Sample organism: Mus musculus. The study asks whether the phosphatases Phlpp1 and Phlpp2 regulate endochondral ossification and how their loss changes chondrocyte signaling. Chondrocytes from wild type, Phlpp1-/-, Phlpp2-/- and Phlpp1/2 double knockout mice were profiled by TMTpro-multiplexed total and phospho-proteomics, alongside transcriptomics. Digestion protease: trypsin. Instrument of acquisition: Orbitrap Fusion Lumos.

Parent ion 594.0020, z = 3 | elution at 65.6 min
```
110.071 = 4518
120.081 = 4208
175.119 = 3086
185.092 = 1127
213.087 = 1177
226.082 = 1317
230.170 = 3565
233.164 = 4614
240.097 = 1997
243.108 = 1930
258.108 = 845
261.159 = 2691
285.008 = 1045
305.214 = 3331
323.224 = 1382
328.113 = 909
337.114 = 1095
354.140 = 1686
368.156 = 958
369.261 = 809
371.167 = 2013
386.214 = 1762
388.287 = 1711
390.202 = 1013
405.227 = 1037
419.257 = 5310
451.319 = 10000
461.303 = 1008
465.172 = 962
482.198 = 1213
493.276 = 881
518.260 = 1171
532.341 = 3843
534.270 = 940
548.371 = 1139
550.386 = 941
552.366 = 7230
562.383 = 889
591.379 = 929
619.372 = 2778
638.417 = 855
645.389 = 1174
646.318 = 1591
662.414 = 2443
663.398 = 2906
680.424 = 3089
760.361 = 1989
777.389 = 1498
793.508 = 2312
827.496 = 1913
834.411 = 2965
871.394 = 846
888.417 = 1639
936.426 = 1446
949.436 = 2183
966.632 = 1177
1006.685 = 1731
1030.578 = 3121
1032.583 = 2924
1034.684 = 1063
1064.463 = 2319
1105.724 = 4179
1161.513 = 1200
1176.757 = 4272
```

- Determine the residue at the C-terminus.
  Lysine, K.

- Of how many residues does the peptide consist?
  A total of 12 residues.

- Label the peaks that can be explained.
  451.319 (y_1 +K[TMTpro]) | 552.366 (y_2 +T) | 680.424 (y_3 +Q) | 793.508 (y_4 +L) | 261.159 (b_2 +FL) | 390.202 (b_3 +E) | 518.260 (b_4 +Q) | 646.318 (b_5 +Q) | 760.361 (b_6 +N) | 888.417 (b_7 +Q) | 662.414 (y_3-18) | 663.398 (y_3-17) | 871.394 (b_7-17) | 233.164 (a_2) | 371.167 (int. QQN) | 120.081 (imm(F)) | 305.214 (intact tag)

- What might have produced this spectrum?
  FLEQQNQVLQTK[TMTpro]
Estimated confidence: firm